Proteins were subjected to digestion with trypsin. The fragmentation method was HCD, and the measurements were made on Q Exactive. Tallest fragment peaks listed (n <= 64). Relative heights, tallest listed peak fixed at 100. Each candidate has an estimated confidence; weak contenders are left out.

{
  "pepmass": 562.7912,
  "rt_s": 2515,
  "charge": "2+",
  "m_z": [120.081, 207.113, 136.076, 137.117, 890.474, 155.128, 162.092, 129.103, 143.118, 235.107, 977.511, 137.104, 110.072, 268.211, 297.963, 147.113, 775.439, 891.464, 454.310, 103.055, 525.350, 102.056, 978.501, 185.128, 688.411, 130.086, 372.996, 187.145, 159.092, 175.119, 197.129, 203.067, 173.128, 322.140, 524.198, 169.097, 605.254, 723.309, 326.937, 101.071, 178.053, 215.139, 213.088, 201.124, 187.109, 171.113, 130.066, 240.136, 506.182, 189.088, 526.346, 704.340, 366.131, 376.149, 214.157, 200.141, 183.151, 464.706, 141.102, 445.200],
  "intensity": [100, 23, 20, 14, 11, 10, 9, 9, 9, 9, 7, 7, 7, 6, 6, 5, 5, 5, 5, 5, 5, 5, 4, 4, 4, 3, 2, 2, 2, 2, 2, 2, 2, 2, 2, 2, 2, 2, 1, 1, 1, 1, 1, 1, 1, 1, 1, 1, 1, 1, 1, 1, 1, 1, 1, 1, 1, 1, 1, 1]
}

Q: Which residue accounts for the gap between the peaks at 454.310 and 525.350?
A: The gap equals 71.040 and corresponds to alanine (A), which has a residue mass of 71.037.

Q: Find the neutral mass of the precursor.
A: Multiplying (m/z − 1.00728) by 2 gives a neutral mass of 1123.568 Da.

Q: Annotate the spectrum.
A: Imm-F at 120.081 | Imm-Y at 136.076 | y_1-H2O at 137.117 | y_1 at 155.128 | int SV-H2O at 169.097 | int SV at 187.109 | int SD at 203.067 | a_2 at 207.113 | b_2 at 235.107 | y_2 at 268.211 | a_3 at 322.140 | int DSY at 366.131 | y_4 at 454.310 | y_5 at 525.350 | y_6 at 688.411 | y_7 at 775.439 | y_8 at 890.474 | y_9 at 977.511

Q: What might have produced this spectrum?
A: FSDSYASVIK(+8.01)
How sure: 0.99

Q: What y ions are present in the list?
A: y1, y2, y4, y5, y6, y7, y8 and y9.

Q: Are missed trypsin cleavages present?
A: None were missed.

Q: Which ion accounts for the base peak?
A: What appears at m/z 120.081 is Imm-F, namely the immonium ion of phenylalanine.